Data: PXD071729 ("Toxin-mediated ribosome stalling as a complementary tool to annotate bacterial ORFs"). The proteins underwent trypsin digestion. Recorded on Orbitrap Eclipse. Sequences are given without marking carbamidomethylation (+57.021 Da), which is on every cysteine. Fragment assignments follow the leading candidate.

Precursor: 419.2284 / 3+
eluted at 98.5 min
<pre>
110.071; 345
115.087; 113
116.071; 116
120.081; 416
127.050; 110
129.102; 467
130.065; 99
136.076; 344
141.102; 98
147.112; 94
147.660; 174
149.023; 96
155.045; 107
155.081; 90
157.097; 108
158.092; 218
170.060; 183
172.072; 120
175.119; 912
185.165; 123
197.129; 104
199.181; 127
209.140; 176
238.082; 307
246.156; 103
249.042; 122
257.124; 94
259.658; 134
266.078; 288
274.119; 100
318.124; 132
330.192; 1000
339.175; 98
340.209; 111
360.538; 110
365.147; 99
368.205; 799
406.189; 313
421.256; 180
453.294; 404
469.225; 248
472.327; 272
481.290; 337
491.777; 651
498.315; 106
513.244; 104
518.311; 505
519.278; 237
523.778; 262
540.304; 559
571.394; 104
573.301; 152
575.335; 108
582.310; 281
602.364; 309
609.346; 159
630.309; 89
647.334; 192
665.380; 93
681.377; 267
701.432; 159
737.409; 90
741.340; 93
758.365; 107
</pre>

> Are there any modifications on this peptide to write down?
No modification to report.

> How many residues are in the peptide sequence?
11 residues in total.

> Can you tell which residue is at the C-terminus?
R, arginine.

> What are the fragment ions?
175.119	y1
368.205	b4
453.294	a5
481.290	b5
406.189	y3
519.278	y4
158.092	y1-NH3
647.334	y5
609.346	b6
318.124	y2-NH3
340.209	a4
758.365	y6-NH3
737.409	b7
630.309	y5-NH3

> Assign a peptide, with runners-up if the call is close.
1. RGPGIQQLACR, 99%

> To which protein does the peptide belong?
Conserved protein (Rv1322A, L7N6B1), residues 90 to 100.

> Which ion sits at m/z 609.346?
The annotation at m/z 609.346 is b6, which stands for the first 6 residues (RGPGIQ), charge 1+.